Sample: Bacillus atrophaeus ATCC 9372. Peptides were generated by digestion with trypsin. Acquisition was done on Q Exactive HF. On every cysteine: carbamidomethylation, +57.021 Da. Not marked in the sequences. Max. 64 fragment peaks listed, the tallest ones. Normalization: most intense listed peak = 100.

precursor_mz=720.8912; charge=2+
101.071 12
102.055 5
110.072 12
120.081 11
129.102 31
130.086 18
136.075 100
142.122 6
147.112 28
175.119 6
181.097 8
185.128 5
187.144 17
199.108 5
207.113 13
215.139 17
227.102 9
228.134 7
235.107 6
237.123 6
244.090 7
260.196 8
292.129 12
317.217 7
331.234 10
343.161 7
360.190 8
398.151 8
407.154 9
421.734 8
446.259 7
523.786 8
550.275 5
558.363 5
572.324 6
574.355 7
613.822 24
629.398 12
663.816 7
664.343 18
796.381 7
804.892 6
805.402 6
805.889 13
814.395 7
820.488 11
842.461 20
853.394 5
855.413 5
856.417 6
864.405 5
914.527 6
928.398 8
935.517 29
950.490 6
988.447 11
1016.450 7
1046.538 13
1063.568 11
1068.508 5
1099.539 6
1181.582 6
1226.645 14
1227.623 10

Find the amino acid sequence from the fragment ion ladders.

Taking the precursor at m/z 720.8912 with its charge of 2+, we get a neutral mass of 1439.768 Da.

y ions in order from the C-terminus, measured from water plus a proton (19.018):
y1 147.112: +128.094 = K
y2 260.196: +113.084 = L/I
y3 331.234: +71.038 = A
y4 446.259: +115.025 = D
y5 574.355: +128.096 = K
y7 820.488: +246.133 = possibly F + V (order not shown)
y8 935.517: +115.029 = D
y9 1063.568: +128.051 = Q
y10 1226.645: +163.077 = Y
Taking the last y ion from MH+ leaves 214.13 = possibly L/I + T (order not shown)

b-ion ladder, read starting at the N-terminus, from a single proton (1.007):
b2 215.139: +214.132 = possibly L/I + T (order not shown)
b 1181.582: +966.443 = an unassigned stretch
Beyond the last b ion, up to the whole peptide (MH+, less water): 241.18 = possibly K + L/I (order not shown)

These singly charged ions give only part of the sequence: [214.132]YQD[246.133]KDALK. I and L are not distinguished.

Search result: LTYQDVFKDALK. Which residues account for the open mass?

The gap of 214.132 is LT, calculated 214.132.
The gap of 246.133 is VF, calculated 246.137.
Its calculated mass is 1439.766 Da, and the precursor gives 1439.768.

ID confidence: very high
Annotated peaks: 101.071 (imm(Q)), 120.081 (imm(F)), 129.102 (y1-H2O), 130.086 (y1-NH3), 136.075 (imm(Y)), 147.112 (y1), 185.128 (int AL), 187.144 (a2), 215.139 (b2), 244.090 (int QD), 260.196 (y2), 292.129 (int YQ), 331.234 (y3), 343.161 (int QDV), 360.190 (b3-H2O), 407.154 (int YQD), 446.259 (y4), 574.355 (y5), 613.822 (y10++), 664.343 (y11++), 820.488 (y7), 935.517 (y8), 1063.568 (y9), 1181.582 (b10), 1226.645 (y10)